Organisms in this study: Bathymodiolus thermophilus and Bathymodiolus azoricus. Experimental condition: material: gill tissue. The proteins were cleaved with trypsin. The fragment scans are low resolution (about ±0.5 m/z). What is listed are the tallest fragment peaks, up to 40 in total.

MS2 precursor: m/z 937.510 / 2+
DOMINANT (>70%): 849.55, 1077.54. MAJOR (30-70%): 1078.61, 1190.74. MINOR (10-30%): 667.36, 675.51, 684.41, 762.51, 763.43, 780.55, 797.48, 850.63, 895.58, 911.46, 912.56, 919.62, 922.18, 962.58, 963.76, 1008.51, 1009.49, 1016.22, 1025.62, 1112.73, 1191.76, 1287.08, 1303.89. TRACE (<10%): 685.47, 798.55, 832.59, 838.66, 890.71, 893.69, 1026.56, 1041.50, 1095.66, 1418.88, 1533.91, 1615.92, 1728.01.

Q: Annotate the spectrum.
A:
675.51 → y_6
762.51 → y_7 +S
849.55 → y_8 +S
962.58 → y_9 +I
1077.54 → y_10 +D
1190.74 → y_11 +L
1303.89 → y_12 +L
1418.88 → y_13 +D
1533.91 → y_14 +D
684.41 → b_6
797.48 → b_7 +L
912.56 → b_8 +D
1025.62 → b_9 +I
1112.73 → b_10 +S
1728.01 → b_16
832.59 → y_8-NH3
667.36 → b_6-NH3
780.55 → b_7-NH3
895.58 → b_8-NH3
1008.51 → b_9-NH3
1095.66 → b_10-NH3
798.55 → b_7 M+1
850.63 → y_8 M+1
963.76 → y_9 M+1
1009.49 → b_9-NH3 M+1
1026.56 → b_9 M+1
1078.61 → y_10 M+1
1191.76 → y_11 M+1

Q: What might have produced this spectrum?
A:
1. LNLDDLLDISSSTNLLK	99%

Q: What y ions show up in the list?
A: y6, y7, y8, y9, y10, y11, y12, y13 and y14.

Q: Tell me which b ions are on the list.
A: b6, b7, b8, b9, b10 and b16.

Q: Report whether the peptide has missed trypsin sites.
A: No missed sites.